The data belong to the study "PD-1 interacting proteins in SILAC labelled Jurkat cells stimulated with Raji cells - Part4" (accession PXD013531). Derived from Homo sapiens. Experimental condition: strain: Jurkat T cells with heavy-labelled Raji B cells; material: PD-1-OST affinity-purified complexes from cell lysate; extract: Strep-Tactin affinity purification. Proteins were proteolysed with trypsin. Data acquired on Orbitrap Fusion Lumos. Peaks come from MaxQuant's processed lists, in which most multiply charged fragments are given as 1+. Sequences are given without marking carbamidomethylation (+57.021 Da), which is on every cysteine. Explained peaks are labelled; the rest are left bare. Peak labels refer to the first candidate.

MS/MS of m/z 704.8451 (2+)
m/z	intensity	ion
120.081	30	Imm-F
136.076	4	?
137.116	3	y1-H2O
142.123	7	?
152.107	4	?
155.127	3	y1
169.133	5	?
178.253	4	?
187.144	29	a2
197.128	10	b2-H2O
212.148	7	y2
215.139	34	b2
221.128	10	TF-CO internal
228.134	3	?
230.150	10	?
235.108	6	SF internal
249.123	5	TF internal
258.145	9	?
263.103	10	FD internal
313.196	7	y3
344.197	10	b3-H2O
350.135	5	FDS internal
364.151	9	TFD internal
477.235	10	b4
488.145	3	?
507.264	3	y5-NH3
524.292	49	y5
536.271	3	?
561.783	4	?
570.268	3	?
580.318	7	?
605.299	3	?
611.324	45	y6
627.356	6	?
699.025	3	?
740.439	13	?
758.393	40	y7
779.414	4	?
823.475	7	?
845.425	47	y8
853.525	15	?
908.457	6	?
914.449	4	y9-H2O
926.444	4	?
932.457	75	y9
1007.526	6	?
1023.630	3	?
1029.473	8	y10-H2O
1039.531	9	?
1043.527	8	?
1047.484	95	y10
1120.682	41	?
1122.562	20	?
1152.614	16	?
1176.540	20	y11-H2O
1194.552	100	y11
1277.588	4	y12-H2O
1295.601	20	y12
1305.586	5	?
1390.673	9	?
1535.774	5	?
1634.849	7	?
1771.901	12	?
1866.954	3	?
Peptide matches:
1) LTFDSSFSPNTGK[+8.0142] | secure
Modifications: a heavy SILAC label on K13
Matched intensity: 72%
Organism: Homo sapiens
Precursor neutral mass: 1407.676 Da